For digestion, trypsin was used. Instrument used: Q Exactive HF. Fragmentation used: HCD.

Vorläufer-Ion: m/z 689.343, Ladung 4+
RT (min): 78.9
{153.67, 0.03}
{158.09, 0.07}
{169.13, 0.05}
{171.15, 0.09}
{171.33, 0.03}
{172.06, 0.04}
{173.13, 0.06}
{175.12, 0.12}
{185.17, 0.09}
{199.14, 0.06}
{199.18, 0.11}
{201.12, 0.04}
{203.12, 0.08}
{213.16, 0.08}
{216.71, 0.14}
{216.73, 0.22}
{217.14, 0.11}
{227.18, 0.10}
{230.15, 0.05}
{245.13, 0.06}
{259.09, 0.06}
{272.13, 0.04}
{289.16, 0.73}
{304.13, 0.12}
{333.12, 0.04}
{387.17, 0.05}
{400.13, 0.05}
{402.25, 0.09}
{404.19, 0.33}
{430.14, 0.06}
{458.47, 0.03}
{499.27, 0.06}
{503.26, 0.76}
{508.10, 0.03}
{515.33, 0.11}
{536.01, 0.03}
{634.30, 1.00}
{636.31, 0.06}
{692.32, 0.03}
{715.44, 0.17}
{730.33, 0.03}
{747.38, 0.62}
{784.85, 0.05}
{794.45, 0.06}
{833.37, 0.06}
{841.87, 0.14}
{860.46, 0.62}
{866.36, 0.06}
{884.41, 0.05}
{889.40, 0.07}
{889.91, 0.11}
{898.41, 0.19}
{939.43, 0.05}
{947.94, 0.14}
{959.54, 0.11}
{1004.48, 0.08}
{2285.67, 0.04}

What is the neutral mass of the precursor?
2753.343 Da, which is the difference m/z − 1.00728 multiplied by 4.

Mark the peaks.
y6	634.30
y5	503.26
y3	289.16
y8	860.46
y7	747.38
y4	404.19
b16 2+	898.41
b15 2+	841.87
b17 2+	947.94
y1	175.12
internal LL-CO	199.18
internal LM-CO	217.14
y9	959.54
b16-NH3 2+	889.91
internal LL	227.18
internal LV-CO	185.17
a2	171.15
internal LV	213.16
b18 2+	1004.48
b16-H2O 2+	889.40
y1-NH3	158.09
b5	636.31
internal SL-CO	173.13
b2	199.14
b7	866.36
b4	499.27
internal LM	245.13
b15-NH3 2+	833.37
b17-NH3 2+	939.43
y4-NH3	387.17
b14 2+	784.85
y3-NH3	272.13
internal SL	201.12

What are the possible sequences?
- VVYHHDDKDGSLSDNLVLLMVDGGR, 0.99

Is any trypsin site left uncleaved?
The number of missed sites is 1: after K8.

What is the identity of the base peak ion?
The peak at m/z 634.30 is assigned to y6, which represents the last 6 residues (MVDGGR), charge 1+.